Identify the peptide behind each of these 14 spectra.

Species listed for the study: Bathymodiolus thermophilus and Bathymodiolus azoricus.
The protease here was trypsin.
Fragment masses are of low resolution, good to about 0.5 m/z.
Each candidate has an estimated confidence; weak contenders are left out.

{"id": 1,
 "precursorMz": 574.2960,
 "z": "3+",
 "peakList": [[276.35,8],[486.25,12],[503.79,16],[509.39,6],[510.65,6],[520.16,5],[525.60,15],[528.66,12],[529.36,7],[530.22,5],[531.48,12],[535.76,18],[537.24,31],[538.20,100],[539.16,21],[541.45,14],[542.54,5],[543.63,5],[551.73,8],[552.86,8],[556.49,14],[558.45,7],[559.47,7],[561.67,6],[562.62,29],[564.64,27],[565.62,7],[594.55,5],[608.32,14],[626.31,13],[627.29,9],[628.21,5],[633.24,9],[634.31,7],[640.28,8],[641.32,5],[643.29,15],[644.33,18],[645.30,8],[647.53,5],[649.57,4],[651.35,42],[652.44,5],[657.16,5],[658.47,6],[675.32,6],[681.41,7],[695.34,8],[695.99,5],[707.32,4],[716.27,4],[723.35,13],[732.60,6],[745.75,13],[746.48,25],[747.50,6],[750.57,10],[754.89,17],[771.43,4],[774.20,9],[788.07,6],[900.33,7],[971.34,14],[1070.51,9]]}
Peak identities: y2 = 276.35, y4 = 537.24, y5 = 651.35, y6 = 750.57, y9(2+) = 541.45, y13(2+) = 754.89, b6 = 640.28, b7 = 771.43, b9(2+) = 486.25, b10 = 1070.51, b10(2+) = 535.76, b13(2+) = 723.35, b14(2+) = 774.20, b5-18 = 509.39, y5 M+1 = 652.44
Rank 1: VLNLSIMEAVNNM(ox)TR (99%)

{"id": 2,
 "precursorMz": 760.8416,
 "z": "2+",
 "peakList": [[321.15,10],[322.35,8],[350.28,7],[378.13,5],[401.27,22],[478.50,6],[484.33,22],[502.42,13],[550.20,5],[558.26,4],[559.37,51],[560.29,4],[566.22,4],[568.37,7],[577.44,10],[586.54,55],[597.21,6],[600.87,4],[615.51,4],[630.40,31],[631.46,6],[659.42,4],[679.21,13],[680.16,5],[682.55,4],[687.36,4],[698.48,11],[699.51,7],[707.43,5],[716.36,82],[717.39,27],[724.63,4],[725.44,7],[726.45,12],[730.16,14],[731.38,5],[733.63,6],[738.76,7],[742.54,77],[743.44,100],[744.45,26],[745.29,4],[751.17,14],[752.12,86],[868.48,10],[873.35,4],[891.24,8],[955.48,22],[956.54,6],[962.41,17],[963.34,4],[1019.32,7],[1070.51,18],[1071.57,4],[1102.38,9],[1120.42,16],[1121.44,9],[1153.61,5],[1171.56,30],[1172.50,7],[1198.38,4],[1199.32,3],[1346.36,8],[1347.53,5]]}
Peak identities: y3 = 401.27, y4 = 502.42, y5 = 559.37, y6 = 630.40, y8 = 868.48, y9 = 955.48, y9(2+) = 478.50, y10 = 1070.51, y11 = 1171.56, y11(2+) = 586.54, y12(2+) = 679.21, b2 = 350.28, b4 = 566.22, b8 = 962.41, b9 = 1019.32, b10 = 1120.42, y4-18 = 484.33, y11-18 = 1153.61, y11-18(2+) = 577.44, b7-18 = 873.35, p-18(2+) = 752.12, y5 M+1 = 560.29, y6 M+1 = 631.46, y9 M+1 = 956.54, b8 M+1 = 963.34, y10 M+1 = 1071.57, b10 M+1 = 1121.44, y11 M+1 = 1172.50
Rank 1: YWTDSTHAGTPER (99%)

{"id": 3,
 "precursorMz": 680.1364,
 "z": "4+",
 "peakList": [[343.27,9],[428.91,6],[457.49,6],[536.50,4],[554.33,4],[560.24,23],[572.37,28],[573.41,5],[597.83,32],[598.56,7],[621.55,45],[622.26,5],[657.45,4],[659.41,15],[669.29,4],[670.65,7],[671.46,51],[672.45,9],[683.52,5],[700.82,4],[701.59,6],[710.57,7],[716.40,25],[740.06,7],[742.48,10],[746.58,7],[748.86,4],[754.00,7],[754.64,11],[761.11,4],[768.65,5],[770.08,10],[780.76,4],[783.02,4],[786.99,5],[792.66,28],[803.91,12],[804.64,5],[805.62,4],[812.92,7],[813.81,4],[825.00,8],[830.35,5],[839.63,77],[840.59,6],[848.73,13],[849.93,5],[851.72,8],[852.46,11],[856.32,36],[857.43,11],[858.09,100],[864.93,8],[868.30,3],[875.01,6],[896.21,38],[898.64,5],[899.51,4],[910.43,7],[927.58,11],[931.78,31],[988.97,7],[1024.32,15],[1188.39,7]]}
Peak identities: y3 = 343.27, y5 = 572.37, y6 = 671.46, y7 = 742.48, y8 = 856.32, y9 = 927.58, y15(2+) = 770.08, b13(2+) = 683.52, b14(2+) = 740.06, b15(2+) = 803.91, b16(2+) = 839.63, b16(3+) = 560.24, b17(2+) = 896.21, b17(3+) = 597.83, b18(2+) = 931.78, b18(3+) = 621.55, b19(3+) = 659.41, b20(2+) = 1024.32, b21(3+) = 716.40, b22(3+) = 754.64, b23(2+) = 1188.39, b23(3+) = 792.66, b25(3+) = 858.09, y5-18 = 554.33, y5 M+1 = 573.41, y6 M+1 = 672.45, y8 M+1 = 857.43
Rank 1: ANLLDKKPLSVADLQALANAVDNPVK (99%)

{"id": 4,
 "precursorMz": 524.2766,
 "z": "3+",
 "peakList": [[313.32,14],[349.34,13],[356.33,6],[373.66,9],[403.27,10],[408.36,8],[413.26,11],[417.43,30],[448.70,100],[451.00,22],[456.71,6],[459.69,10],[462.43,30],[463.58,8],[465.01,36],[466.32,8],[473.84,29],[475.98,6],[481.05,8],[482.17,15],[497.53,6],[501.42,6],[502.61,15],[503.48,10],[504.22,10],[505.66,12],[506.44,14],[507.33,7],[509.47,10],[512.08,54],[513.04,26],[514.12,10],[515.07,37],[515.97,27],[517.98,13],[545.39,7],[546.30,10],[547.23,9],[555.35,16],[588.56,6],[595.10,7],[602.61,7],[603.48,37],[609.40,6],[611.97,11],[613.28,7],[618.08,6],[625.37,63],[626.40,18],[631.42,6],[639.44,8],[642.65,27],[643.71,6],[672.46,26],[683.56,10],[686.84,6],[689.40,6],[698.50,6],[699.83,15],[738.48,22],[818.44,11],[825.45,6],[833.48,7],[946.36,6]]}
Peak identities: y3 = 349.34, y4 = 462.43, y5 = 625.37, y5(2+) = 313.32, y6 = 738.48, y7 = 825.45, y7(2+) = 413.26, b4 = 356.33, b6 = 631.42, b7(2+) = 373.66, b8 = 833.48, b8(2+) = 417.43, b9 = 946.36, b9(2+) = 473.84, b10(2+) = 555.35, b11(2+) = 611.97, b5-18 = 466.32, b9-18(2+) = 465.01, y4 M+1 = 463.58, y5 M+1 = 626.40
Rank 1: KGGLQM(ox)DSLYITTK (99%)

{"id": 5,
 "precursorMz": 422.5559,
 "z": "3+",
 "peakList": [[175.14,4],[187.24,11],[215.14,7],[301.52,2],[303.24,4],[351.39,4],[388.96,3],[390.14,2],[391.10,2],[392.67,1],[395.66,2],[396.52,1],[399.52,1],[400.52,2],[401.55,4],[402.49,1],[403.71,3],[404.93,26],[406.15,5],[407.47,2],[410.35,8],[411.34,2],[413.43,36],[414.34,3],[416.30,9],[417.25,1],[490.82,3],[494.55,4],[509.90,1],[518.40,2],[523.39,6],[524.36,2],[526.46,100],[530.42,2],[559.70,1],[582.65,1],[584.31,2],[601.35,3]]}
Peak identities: y1 = 175.14, y2 = 303.24, y3 = 416.30, y9(2+) = 490.82, y10(2+) = 526.46, b2 = 215.14, a2 = 187.24, y3 M+1 = 417.25
Rank 1: TIAM(ox)GSSEGLKR (99%)

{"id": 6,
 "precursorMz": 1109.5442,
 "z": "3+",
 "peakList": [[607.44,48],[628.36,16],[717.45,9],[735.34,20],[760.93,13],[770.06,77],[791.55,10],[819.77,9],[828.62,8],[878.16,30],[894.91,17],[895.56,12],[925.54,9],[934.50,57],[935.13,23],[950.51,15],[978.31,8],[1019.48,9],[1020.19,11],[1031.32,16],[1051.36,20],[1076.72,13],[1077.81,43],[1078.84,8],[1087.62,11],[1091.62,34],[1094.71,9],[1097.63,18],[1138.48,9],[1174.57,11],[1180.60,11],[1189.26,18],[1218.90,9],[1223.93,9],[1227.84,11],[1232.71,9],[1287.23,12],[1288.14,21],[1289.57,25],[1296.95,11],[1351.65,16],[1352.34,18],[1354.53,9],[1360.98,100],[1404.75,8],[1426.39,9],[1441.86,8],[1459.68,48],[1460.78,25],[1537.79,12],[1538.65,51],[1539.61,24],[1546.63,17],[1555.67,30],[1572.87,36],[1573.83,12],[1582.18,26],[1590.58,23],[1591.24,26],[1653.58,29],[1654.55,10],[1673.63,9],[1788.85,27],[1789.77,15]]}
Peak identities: y5 = 607.44, y6 = 735.34, y8 = 950.51, y9 = 1051.36, y12 = 1354.53, y14 = 1538.65, y14(2+) = 770.06, y15 = 1653.58, y16(2+) = 878.16, y17(2+) = 934.50, y19(2+) = 1019.48, y23(2+) = 1227.84, b11 = 1174.57, b12 = 1289.57, b14 = 1459.68, b15 = 1572.87, b17 = 1788.85, b17(2+) = 894.91, b22(2+) = 1138.48, b23(2+) = 1189.26, b24(2+) = 1232.71, b26(2+) = 1360.98, b29(2+) = 1555.67, b30(2+) = 1591.24, y17-18(2+) = 925.54, b6-18 = 628.36, b16-18(2+) = 828.62, b26-18(2+) = 1351.65, b14 M+1 = 1460.78, y14 M+1 = 1539.61, b15 M+1 = 1573.83, y15 M+1 = 1654.55, b17 M+1 = 1789.77
Rank 1: DKTTLSNLSTLDGILTDPSSSETSQQPEYAK (99%)

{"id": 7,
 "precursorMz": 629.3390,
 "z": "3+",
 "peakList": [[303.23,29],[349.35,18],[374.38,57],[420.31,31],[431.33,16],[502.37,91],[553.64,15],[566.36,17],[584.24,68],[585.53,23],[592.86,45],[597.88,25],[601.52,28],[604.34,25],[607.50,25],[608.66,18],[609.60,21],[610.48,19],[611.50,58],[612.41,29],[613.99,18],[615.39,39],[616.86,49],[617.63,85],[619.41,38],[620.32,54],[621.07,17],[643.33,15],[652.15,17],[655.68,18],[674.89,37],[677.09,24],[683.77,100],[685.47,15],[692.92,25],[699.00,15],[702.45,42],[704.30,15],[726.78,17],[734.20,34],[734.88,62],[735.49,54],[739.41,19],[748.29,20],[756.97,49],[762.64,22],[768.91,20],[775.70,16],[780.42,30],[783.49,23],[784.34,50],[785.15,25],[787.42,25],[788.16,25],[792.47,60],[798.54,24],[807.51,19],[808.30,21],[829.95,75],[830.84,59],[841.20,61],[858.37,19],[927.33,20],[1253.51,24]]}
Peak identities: y2 = 303.23, y3 = 374.38, y4 = 502.37, y5 = 615.39, y6 = 702.45, y10(2+) = 601.52, y11(2+) = 652.15, b7 = 685.47, b8 = 798.54, b11(2+) = 592.86, b13(2+) = 692.92, b14(2+) = 756.97, b15(2+) = 792.47, b6-18 = 566.36, b15-18(2+) = 783.49, b6 or b11-18(2+) = 584.24
Rank 1: QGATLITLEQESIQAQR (99%)

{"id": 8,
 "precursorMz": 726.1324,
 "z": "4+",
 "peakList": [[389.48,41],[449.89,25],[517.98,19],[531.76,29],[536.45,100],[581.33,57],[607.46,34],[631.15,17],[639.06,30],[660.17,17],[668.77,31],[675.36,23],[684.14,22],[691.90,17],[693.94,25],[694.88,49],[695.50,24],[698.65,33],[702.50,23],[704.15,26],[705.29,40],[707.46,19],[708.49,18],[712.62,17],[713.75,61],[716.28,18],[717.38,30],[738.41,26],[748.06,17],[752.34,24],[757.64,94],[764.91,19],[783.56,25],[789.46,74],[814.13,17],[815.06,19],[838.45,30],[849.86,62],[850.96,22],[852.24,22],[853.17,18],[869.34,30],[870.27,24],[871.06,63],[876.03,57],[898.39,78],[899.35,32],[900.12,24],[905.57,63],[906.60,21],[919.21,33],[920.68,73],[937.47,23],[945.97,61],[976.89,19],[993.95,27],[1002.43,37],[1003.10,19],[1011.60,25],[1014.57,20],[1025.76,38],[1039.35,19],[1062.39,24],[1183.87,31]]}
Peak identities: y3 = 389.48, y4 = 536.45, y5 = 607.46, y7 = 898.39, y7(2+) = 449.89, y8 = 1011.60, y13(2+) = 757.64, y14(2+) = 814.13, y15(2+) = 871.06, y16(2+) = 920.68, y18(2+) = 1025.76, b13(2+) = 694.88, b18(2+) = 945.97, b19(2+) = 1002.43, b22(2+) = 1183.87, b7 or b14(2+) = 738.41, y7 M+1 = 899.35
Rank 1: VSSAFFVNPLVNLSQSEAIYQAFIEK (99%)

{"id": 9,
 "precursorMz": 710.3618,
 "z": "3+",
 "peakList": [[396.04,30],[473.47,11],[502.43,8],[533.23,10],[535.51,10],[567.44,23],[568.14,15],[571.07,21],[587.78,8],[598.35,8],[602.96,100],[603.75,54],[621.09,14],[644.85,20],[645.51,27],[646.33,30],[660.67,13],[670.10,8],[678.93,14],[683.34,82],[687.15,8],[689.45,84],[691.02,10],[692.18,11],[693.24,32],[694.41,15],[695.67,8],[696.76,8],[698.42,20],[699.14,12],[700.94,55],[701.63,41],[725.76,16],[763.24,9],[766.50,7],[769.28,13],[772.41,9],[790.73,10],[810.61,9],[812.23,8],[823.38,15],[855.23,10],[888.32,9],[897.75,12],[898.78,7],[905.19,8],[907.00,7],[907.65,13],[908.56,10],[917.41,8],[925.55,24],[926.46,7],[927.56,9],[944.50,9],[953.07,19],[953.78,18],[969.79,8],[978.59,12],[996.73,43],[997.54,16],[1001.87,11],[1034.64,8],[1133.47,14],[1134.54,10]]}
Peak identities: y4 = 473.47, y10 = 1133.47, y10(2+) = 567.44, y11(2+) = 602.96, y12(2+) = 660.67, y14(2+) = 766.50, y17(2+) = 953.07, y18(2+) = 996.73, b5 = 598.35, b7 = 810.61, b8 = 925.55, b12(2+) = 670.10, y13-18(2+) = 700.94, b6-18 = 693.24, b14(2+) or y7-18 = 772.41, b6-18 M+1 = 694.41, b8 M+1 = 926.46, y10 M+1 = 1134.54
Rank 1: HSMELLVDAPMDM(ox)GLGIKR (90%)

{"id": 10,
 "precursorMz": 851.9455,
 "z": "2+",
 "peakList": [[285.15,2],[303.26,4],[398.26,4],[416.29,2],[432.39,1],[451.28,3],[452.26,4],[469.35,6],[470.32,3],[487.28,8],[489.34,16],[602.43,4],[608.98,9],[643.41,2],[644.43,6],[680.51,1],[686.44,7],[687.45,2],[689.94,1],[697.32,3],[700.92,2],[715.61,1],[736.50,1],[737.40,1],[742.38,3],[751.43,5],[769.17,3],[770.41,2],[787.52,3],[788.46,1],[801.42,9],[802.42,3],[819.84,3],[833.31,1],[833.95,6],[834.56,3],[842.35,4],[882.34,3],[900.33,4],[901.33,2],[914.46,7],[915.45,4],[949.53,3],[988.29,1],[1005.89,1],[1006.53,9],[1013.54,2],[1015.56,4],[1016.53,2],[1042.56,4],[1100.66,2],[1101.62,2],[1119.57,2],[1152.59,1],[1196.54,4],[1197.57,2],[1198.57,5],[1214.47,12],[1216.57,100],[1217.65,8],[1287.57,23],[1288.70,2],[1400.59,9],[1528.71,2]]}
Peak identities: y5 = 489.34, y6 = 602.43, y9 = 949.53, y10 = 1006.53, y12 = 1216.57, y12(2+) = 608.98, y13 = 1287.57, y13(2+) = 644.43, y15(2+) = 751.43, b5 = 487.28, b12 = 1214.47, b16 = 1528.71, y12-18 = 1198.57, b4-18 = 398.26, b5-18 = 469.35, b12-18 = 1196.54, y14 or b14 = 1400.59, y12 M+1 = 1217.65, y13 M+1 = 1288.70
Rank 1: NSTLAPLGSM(ox)LIGEGAR (98%)

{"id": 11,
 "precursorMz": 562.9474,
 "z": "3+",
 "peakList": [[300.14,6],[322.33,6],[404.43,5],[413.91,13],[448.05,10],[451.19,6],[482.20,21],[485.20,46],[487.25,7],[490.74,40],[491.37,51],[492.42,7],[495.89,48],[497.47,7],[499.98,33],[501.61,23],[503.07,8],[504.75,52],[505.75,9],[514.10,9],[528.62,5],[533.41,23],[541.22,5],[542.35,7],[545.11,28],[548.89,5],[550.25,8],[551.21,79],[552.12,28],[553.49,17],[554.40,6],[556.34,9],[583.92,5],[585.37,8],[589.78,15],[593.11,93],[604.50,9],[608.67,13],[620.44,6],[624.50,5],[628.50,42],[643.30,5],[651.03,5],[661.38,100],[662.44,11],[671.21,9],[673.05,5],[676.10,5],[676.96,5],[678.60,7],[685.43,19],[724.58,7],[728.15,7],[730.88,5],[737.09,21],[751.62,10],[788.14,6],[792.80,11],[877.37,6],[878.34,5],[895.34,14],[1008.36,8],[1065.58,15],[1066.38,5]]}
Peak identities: y4 = 404.43, y5 = 491.37, y6 = 604.50, y7 = 661.38, y10(2+) = 499.98, y11(2+) = 593.11, y12(2+) = 628.50, y13(2+) = 685.43, b5 = 503.07, b7(2+) = 413.91, b10(2+) = 542.35, y7-18 = 643.30, b3-18 = 300.14, b5-18 = 485.20, b6-18 = 671.21, b8-18 = 895.34, b9-18 = 1008.36, b9-18(2+) = 504.75, b10-18(2+) = 533.41, b11-18(2+) = 589.78, b9(2+) or y15-18(3+) = 514.10, y5 M+1 = 492.42, y7 M+1 = 662.44
Rank 1: EGMNAWHSLGLSTVGK (99%)

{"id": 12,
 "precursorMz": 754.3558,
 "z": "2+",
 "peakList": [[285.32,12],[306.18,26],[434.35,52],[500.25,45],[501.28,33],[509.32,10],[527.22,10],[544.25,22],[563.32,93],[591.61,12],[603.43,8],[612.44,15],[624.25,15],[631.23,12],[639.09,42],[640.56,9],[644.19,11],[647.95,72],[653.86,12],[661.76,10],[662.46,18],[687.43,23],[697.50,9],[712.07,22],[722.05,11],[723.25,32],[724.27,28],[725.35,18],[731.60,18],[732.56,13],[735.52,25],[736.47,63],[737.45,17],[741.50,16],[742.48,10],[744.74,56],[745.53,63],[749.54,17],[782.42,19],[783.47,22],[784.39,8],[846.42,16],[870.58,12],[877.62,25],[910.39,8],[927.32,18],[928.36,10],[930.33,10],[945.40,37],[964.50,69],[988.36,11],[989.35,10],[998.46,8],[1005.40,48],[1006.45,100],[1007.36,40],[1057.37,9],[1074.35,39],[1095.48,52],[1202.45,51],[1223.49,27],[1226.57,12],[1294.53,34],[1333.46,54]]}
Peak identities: y2 = 306.18, y3 = 434.35, y4 = 563.32, y5 = 662.46, y6 = 749.54, y7 = 877.62, y8 = 964.50, y9 = 1095.48, y10 = 1223.49, y10(2+) = 612.44, y11 = 1294.53, y11(2+) = 647.95, y12(2+) = 697.50, b3 = 285.32, b5 = 544.25, b6 = 631.23, b8 = 846.42, b9 = 945.40, b10 = 1074.35, b11 = 1202.45, b12 = 1333.46, y5-18 = 644.19, b5-17 = 527.22, b9-18 = 927.32, b10-17 = 1057.37, p-18(2+) = 745.53
Rank 1: NVAQMSQSVEQMR (99%)

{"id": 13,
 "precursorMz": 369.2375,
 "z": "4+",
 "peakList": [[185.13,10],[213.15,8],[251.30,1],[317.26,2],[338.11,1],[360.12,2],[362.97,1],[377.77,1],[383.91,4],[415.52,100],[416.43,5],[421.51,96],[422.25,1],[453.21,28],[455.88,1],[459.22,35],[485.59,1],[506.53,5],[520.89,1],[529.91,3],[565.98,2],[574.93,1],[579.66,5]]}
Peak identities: y10(2+) = 506.53, y11(3+) = 383.91, y12(3+) = 421.51, y13(3+) = 459.22, b2 = 213.15, b10(2+) = 529.91, b11(2+) = 579.66, y13-18(3+) = 453.21, a2 = 185.13
Rank 1: VIIHTARPGIVIGK (99%)

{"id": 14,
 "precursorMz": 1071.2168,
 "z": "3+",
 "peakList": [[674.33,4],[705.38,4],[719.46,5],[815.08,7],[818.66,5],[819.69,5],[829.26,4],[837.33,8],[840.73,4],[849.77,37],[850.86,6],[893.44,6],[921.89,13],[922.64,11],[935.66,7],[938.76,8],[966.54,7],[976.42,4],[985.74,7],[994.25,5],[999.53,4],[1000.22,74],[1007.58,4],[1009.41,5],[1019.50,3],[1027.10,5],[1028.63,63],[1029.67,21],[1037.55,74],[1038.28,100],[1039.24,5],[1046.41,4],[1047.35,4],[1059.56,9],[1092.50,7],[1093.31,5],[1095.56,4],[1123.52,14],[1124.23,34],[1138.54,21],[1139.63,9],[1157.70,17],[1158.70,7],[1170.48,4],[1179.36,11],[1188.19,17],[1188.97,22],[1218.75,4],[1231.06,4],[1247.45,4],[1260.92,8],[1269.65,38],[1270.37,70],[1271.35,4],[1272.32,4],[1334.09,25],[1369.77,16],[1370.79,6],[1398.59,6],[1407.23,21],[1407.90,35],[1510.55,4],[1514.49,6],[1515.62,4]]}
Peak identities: y6 = 719.46, y9 = 1028.63, y10 = 1157.70, y12 = 1369.77, y15(2+) = 849.77, y17(2+) = 935.66, y19(2+) = 1037.55, y21(2+) = 1123.52, y22(2+) = 1188.19, y23(2+) = 1269.65, y24(2+) = 1334.09, y25(2+) = 1407.23, y25(3+) = 938.76, b6 = 674.33, b8 = 966.54, b10 = 1138.54, b17(2+) = 921.89, b20(2+) = 1092.50, y27(3+) or y18-18(2+) = 1000.22, y9 M+1 = 1029.67, y10 M+1 = 1158.70, y12 M+1 = 1370.79
Rank 1: VDAIFKYEGDGFGDRGDVIEPIVTTQTIR (99%)